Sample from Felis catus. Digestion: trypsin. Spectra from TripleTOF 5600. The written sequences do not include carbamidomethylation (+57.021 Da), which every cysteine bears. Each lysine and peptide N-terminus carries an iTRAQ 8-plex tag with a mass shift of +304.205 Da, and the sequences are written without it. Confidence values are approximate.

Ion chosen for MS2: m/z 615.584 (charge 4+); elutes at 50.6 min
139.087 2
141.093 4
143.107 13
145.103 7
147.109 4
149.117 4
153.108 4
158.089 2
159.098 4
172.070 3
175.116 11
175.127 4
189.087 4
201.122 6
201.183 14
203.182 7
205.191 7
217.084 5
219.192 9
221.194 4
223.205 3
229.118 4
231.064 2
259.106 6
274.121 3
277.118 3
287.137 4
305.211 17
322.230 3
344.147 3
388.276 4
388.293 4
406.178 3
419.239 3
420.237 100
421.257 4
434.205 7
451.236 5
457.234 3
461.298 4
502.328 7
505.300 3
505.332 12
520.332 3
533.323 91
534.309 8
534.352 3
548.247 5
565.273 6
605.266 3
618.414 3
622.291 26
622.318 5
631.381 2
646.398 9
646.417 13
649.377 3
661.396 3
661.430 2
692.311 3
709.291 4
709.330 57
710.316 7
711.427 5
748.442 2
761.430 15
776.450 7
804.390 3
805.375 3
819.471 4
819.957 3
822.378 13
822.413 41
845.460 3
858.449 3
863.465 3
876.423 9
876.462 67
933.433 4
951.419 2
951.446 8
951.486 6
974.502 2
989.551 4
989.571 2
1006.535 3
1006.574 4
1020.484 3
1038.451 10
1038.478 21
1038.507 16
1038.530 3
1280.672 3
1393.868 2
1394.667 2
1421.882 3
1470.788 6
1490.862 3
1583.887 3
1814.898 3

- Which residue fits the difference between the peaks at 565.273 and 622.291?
  The difference is 57.018, which corresponds to glycine (G), residue mass 57.021.

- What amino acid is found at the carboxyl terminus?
  Arginine, written R.

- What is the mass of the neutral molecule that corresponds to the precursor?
  It comes to 2458.307 Da, via (m/z − 1.00728) × 4.

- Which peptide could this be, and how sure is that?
  DLIDDLKSELSGNFER (prob. 0.99)

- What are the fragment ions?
  b1 420.237, b2 533.323, b5 876.462, y6 709.330, y7 822.413, y5 622.291, y9 1038.478, cleaved tag 305.211, b4 761.430, b3 646.417, a2 505.332, y1 175.116, y8 951.446, internal DDLK 776.450, y3-NH3 434.205, internal SGN 259.106, internal LS 201.122, y10 1470.788, y4 565.273, y3 451.236, internal SE 217.084, b7 2+ 711.427, y4-NH3 548.247, internal SE-CO 189.087, y2-NH3 287.137, internal ID 229.118, y8-H2O 933.433, b9 2+ 819.471, b6 989.551, y6-NH3 692.311, b8-H2O 1490.862, y9-H2O 1020.484, y7-NH3 805.375, y7-H2O 804.390, y5-NH3 605.266, b5-H2O 858.449, y11 1583.887, a3 618.414, internal FE 277.118, internal IDD 344.147

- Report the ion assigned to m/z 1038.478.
  The ion at m/z 1038.478 is y9, corresponding to the last 9 residues (SELSGNFER), charge 1+.